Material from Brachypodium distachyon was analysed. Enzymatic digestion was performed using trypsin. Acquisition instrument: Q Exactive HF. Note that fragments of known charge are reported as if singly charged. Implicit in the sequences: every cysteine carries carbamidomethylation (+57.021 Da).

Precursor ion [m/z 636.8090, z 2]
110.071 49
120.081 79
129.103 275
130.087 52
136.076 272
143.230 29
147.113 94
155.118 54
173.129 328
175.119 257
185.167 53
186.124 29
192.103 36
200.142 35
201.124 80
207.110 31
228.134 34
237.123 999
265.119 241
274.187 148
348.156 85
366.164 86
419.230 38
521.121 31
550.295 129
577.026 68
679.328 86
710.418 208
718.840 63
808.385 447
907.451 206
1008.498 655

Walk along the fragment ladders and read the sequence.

Since the precursor at m/z 636.8090 has charge 2+, its neutral mass is 1271.603 Da.

y ladder (C-terminus first), start = water + proton (19.018):
y1 175.119: +156.101 = R
y2 274.187: +99.068 = V
y4 550.295: +276.108 = tentatively E + F, order unknown
y6 808.385: +258.090 = a mass that would fit E + E
y7 907.451: +99.066 = V
y8 1008.498: +101.047 = T
Intact peptide (MH+) less the final y ion: 264.11 = tentatively T + Y, order unknown

The b series goes from the N-terminus, and its starting value is a proton (1.007):
b2 265.119: +264.112 = tentatively T + Y, order unknown
b3 366.164: +101.045 = T

These steps get as far as [264.112 Da]TV[258.090 Da][276.108 Da]VR, leaving the gaps open.

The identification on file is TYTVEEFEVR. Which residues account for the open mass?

Gap 264.112 -> TY (264.111)
Gap 258.090 -> EE (258.085)
Gap 276.108 -> FE (276.111)
The whole peptide comes to 1271.603 Da, against 1271.603 measured.

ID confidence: 99%
Fragment assignments: a2 (237.123), y8 (1008.498), y6 (808.385), internal TV-CO (173.129), Imm-Y (136.076), y1 (175.119), b2 (265.119), y7 (907.451), y2 (274.187), y4 (550.295), b3 (366.164), b3-H2O (348.156), internal TV (201.124), Imm-F (120.081)